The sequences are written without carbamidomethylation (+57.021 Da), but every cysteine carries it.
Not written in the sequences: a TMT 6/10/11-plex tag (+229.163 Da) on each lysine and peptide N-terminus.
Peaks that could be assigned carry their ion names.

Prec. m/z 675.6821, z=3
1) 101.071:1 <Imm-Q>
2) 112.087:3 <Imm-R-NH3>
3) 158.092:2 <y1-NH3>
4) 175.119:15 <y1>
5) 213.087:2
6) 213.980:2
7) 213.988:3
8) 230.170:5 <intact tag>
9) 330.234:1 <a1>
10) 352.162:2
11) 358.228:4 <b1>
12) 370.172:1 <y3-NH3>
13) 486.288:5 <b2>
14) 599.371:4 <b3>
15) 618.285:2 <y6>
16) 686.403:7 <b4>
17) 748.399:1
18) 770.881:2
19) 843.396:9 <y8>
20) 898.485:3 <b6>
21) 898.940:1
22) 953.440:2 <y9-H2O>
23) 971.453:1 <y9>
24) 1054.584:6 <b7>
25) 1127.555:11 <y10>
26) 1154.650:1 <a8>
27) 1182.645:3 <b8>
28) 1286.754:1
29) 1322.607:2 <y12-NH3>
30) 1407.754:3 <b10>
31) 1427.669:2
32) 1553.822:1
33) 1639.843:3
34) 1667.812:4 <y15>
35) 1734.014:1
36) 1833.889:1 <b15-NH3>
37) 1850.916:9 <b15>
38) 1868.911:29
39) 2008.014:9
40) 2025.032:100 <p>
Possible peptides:
#1 QQLSPDRQPQSSGPDR | 0.99
Monoisotopic mass: 2024.0238 Da
Matched intensity: 78%
Protein: Kinesin-like protein KIF13A (KIF13A, Q9H1H9)
Organism: Homo sapiens

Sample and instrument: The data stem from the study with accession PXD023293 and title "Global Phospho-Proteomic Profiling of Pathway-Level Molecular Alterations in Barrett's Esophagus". Organism of origin: Homo sapiens. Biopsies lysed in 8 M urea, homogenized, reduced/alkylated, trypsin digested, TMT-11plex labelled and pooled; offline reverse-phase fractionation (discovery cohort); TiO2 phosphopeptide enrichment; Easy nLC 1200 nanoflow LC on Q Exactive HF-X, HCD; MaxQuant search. Conditions of this sample: material: esophageal biopsy; multiplexed: Barrett's esophagus, paired adjacent normal and non-Barrett's control biopsies. Digestion of the proteins employed trypsin. Instrument | Q Exactive HF-X. The software merged each recognised isotope cluster into one peak at charge 1.